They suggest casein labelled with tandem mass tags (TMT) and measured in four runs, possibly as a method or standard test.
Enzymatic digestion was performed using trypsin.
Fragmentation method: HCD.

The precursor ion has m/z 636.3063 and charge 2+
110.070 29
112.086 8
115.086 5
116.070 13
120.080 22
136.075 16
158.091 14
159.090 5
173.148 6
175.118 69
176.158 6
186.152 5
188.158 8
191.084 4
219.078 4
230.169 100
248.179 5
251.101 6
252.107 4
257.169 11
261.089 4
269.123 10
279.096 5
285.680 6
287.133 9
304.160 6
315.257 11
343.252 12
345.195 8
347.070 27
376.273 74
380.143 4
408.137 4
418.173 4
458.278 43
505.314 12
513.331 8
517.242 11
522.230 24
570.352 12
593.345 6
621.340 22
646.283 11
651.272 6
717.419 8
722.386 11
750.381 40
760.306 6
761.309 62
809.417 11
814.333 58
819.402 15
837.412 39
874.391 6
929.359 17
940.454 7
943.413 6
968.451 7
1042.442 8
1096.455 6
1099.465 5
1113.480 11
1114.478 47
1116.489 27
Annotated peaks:
175.118 → y1 +R
304.160 → y2 +E
522.230 → y4 +SM
651.272 → y5 +E
814.333 → y6 +Y
929.359 → y7 +D
343.252 → b1 +(tmt)-L
458.278 → b2 +D
621.340 → b3 +Y
750.381 → b4 +E
837.412 → b5 +S
968.451 → b6 +M
158.091 → y1-17
287.133 → y2-17
418.173 → y3-17
819.402 → b5-18
315.257 → a1
593.345 → a3
722.386 → a4
809.417 → a5
940.454 → a6
380.143 → internal YES
408.137 → internal DYE
112.086 → immonium R-17
136.075 → immonium Y
230.169 → whole tag
Putative IDs:
  (tmt)-LDYESMER (near certain)
Elemental formula: C51[13C]4H87N12[15N]O19S
Precursor error: -6.8 ppm
Matched intensity: 52%
Bonds covered: 7 of 7
Likely interfering peptide: (tmt)-DGDEDISTEFGHK(tmt) (3+), giving y1 376.273, y2 513.331, b3 517.242, y3 570.352, b4 646.283, y4 717.419, b5 761.309, b6 874.391